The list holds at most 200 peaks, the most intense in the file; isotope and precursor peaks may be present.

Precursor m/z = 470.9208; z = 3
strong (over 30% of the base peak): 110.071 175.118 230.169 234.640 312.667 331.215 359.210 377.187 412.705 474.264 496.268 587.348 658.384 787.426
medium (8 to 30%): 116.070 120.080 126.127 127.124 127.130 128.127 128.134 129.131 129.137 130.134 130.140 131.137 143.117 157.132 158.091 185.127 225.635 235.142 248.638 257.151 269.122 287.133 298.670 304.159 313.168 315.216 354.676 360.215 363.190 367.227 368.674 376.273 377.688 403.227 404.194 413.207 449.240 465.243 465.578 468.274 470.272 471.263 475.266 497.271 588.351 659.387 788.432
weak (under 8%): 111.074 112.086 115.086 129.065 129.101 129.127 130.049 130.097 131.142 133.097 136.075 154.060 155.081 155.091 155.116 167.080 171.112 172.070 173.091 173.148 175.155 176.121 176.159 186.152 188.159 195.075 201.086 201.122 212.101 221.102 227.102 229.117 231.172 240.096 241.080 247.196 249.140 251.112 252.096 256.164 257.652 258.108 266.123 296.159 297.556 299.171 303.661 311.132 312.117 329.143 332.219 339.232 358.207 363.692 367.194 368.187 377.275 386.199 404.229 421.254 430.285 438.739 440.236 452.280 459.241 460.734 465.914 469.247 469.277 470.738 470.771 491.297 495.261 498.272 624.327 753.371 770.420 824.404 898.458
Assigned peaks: 175.118: y1, 304.159: y2, 403.227: y3, 474.264: y4, 587.348: y5, 658.384: y6, 787.426: y7, 359.210: b1, 496.268: b2, 248.638: b2++, 624.327: b3, 312.667: b3++, 753.371: b4, 377.187: b4++, 824.404: b5, 412.705: b5++, 469.247: b6++, 158.091: y1-NH3, 287.133: y2-NH3, 386.199: y3-NH3, 898.458: y8-NH3, 449.240: y8-H2O++, 303.661: b3-H2O++, 368.674: b4-NH3++, 404.194: b5-NH3++, 460.734: b6-NH3++, 331.215: a1, 468.274: a2, 465.243: prec-NH3+++, 143.117: internal AV-CO, 157.132: internal AL-CO, 171.112: internal AV, 173.091: internal EA-CO, 185.127: internal AL, 201.086: internal EA, 201.122: internal VE-CO, 229.117: internal VE, 240.096: internal QE-H2O, 256.164: internal ALA, 258.108: internal QE, 266.123: internal HQ, 311.132: internal QEA-H2O, 329.143: internal QEA, 110.071: immonium H, 112.086: immonium R-NH3, 230.169: whole tag, 126.127: reporter ion, 127.124: reporter ion, 127.130: reporter ion, 128.127: reporter ion, 128.134: reporter ion, 129.127: reporter ion, 129.131: reporter ion, 129.137: reporter ion, 130.134: reporter ion, 130.140: reporter ion, 131.137: reporter ion, 131.142: reporter ion, 111.074: immonium H isotope, 176.121: y1 isotope, 231.172: whole tag isotope, 249.140: b2++ isotope, 313.168: b3++ isotope, 332.219: a1 isotope, 360.215: b1 isotope, 377.688: b4++ isotope, 404.229: y3 isotope, 413.207: b5++ isotope, 465.578: prec-NH3+++ isotope, 465.914: prec-NH3+++ 2nd isotope, 469.277: a2 isotope, 475.266: y4 isotope, 497.271: b2 isotope, 498.272: b2 2nd isotope, 588.351: y5 isotope, 659.387: y6 isotope, 788.432: y7 isotope
Sequence: (+229.16)-EHQEALAVER [0.99]
Explained intensity: 77%
Backbone bonds with an ion: 9 of 9
Taxon: Rattus norvegicus
Observed mass: 1409.741 Da
Stretches of unproven order: none

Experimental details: Species listed for the study: Mus musculus and Rattus norvegicus. Digestion: trypsin. Spectra from Q Exactive HF.